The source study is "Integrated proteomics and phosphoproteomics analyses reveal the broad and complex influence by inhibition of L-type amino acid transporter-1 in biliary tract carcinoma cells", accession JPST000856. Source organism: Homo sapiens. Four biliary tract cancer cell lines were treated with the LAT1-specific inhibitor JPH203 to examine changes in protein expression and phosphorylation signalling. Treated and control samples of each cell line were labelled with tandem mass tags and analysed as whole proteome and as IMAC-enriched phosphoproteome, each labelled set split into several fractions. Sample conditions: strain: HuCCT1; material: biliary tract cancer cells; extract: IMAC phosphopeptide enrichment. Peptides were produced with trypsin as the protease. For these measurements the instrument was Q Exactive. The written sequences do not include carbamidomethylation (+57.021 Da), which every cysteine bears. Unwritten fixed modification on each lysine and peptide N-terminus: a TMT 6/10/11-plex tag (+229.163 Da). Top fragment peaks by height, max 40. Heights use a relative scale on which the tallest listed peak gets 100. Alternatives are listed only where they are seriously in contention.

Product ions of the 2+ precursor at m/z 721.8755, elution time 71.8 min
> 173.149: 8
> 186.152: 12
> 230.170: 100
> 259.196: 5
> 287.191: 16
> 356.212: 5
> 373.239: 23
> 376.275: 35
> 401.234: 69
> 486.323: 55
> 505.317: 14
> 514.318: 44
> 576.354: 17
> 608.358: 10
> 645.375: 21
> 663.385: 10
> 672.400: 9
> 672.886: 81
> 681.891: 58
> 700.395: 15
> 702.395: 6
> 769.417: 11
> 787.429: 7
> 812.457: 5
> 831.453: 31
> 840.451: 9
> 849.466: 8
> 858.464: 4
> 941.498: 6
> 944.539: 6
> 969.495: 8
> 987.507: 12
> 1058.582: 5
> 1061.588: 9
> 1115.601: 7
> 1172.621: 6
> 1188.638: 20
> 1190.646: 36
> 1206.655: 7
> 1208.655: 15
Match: GNIWS[Phospho]AEK
Estimated confidence: near certain
Modified residues: phosphorylation on S5
Calculated mass: 1441.7372 Da
Precursor error: -0.5 ppm
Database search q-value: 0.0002
Order not shown by the fragments: none
Annotation:
230.170	cleaved tag
259.196	a1
287.191	b1
373.239	a2
376.275	y1
401.234	b2
486.323	a3
505.317	y2
514.318	b3
576.354	y3
645.375	y4-H3PO4
672.400	a4
672.886	precursor-H3PO4++
700.395	b4
769.417	b5-H3PO4
831.453	y5-H3PO4
840.451	b6-H3PO4
944.539	y6-H3PO4
969.495	b7-H3PO4
1058.582	y7-H3PO4